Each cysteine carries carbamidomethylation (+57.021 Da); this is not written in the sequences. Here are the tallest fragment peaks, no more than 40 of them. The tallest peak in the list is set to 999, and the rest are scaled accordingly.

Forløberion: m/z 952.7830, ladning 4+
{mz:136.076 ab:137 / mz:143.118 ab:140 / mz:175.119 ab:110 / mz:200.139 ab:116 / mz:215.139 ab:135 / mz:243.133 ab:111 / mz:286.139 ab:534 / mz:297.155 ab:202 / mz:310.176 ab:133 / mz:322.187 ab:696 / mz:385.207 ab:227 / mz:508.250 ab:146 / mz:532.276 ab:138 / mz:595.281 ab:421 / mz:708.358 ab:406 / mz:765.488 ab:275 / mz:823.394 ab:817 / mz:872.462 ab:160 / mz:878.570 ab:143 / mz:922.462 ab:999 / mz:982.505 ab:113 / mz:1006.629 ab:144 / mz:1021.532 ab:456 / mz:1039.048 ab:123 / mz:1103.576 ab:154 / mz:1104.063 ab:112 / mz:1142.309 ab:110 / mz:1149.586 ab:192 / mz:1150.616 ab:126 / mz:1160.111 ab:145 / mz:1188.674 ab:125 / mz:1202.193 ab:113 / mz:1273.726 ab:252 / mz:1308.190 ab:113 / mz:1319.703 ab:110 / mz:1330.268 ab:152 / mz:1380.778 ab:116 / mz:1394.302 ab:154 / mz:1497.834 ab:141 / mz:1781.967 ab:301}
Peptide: ADVVFLGLPHGVSLNYVPK(me)LLEIGLQVVDLSADFR 0.25; ADVVFLGLPHGVSLNYVPKLLE(me)IGLQVVDLSADFR 0.10
Too few site-determining ions to place the modification firmly.
Neutral mass: 3807.103 Da
Annotation, assuming the first:
mz,ion
922.462,y8
823.394,y7
322.187,y2
286.139,b3
1021.532,y9
595.281,y5
708.358,y6
1781.967,b17
1273.726,b24^2
385.207,b4
1149.586,y10
1394.302,b26^2
1330.268,b25^2
508.250,y4
532.276,b5
136.076,immonium Y
215.139,int. LE-CO
1188.674,b22^2
243.133,int. LE
175.119,y1
1319.703,y12

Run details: Sample conditions: organism: Metallosphaera javensis; material: whole cells; treatment: none (host monoculture). Proteolytic enzyme: trypsin. The peptide ions were fragmented by HCD; the mass spectrometer was Orbitrap Exploris 480.